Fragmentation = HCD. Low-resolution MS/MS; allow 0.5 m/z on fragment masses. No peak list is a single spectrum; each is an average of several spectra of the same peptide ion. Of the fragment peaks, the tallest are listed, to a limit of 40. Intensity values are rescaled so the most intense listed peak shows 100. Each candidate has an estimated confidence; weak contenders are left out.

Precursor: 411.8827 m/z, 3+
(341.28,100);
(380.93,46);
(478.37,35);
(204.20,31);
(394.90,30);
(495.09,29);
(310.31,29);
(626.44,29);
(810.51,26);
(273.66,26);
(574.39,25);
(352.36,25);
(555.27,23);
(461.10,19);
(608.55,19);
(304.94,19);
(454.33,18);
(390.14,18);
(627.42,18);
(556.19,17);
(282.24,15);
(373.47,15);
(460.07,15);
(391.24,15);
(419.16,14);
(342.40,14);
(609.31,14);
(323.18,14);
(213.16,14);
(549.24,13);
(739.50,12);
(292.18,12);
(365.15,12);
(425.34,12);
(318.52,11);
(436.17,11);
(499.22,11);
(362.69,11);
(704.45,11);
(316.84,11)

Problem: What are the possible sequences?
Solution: NDGHAIATIHGK 0.99

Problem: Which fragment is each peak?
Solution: y2 at 204.20; b6²⁺ or y6-H2O²⁺ at 304.94; y3 at 341.28; y4 at 454.33; y5 at 555.27; y6 at 626.44; y7 at 739.50; y8 at 810.51